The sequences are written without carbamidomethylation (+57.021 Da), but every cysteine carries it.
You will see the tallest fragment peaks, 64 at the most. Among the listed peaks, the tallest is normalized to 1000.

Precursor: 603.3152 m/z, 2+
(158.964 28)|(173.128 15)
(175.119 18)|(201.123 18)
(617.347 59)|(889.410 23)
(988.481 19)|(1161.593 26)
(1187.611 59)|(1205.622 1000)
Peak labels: 175.119 = y1, 617.347 = y6, 201.123 = b2, 889.410 = y9-NH3, 988.481 = y10-NH3, 173.128 = a2, 1205.622 = precursor
Likeliest peptide: VTVSSDRGAASR
Assignment confidence: 90%
Lower-ranked matches: nothing close
Chemical formula: C47H84N18O19
Precursor error: -0.1 ppm
Explained intensity: 91%
Precursor neutral mass: 1204.616 Da

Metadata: This sample is of Candidatus Nitrosocaldus cavascurensis origin. Sample conditions: material: cell membrane fraction; medium: freshwater medium with 1 mM ammonium chloride and 1 mM pyruvate; setting: bioreactor batch culture at 68 °C, pH 7.0; extract: n-dodecyl-beta-D-maltoside solubilized membrane proteins, blue-native PAGE gel bands. Protein digestion was performed with trypsin. The data come from Q Exactive HF. Where isotope peaks gave a fragment's charge, it was converted to its singly charged m/z.